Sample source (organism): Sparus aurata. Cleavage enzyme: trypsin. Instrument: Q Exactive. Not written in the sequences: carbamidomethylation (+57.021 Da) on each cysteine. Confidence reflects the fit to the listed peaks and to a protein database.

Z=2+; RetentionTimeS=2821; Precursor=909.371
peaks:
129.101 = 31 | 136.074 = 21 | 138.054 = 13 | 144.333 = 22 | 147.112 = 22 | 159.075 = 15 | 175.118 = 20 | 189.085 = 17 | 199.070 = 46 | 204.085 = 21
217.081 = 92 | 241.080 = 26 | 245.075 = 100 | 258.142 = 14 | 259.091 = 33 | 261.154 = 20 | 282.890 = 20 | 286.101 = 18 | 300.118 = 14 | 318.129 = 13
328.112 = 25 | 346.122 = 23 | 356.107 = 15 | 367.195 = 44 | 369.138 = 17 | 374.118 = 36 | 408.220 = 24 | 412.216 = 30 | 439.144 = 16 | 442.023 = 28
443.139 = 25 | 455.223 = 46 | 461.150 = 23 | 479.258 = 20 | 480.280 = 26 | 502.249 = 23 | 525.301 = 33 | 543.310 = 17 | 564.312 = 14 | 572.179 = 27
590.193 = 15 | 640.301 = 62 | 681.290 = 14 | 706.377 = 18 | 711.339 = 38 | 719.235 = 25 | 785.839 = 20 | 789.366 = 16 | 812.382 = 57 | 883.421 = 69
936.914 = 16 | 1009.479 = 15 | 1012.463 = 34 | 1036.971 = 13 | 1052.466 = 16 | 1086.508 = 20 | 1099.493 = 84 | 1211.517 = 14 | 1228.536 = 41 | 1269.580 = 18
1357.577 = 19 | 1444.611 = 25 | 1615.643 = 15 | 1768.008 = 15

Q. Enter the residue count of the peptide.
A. Residue count: 17.

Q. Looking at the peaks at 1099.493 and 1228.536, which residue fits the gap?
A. The step is 129.043; glutamate (E) has residue mass 129.043 and matches it.

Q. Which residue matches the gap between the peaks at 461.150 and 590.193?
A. The spacing comes out at 129.043. That corresponds to glutamate (E), residue mass 129.043.

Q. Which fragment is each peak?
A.
- y4, 455.223
- y6, 640.301
- y7, 711.339
- y8, 812.382
- y9, 883.421
- y10, 1012.463
- y11, 1099.493
- y12, 1228.536
- y13, 1357.577
- y14, 1444.611
- b2, 245.075
- b3, 374.118
- b4, 461.150
- b5, 590.193
- b6, 719.235
- y12-NH3, 1211.517
- b3-H2O, 356.107
- b4-H2O, 443.139
- b5-H2O, 572.179
- a2, 217.081
- a3, 346.122
- int(EE-H2O), 241.080
- int(EE), 259.091

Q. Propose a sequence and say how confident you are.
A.
* DEESEESEATAGQHGEL (secure, 99%)

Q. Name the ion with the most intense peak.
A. Peak m/z 245.075 -> b2: the first 2 residues (DE), charge 1+.

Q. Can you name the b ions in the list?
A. b2, b3, b4, b5 and b6.

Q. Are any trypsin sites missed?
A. No site was missed.

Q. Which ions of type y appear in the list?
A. y4, y6, y7, y8, y9, y10, y11, y12, y13 and y14.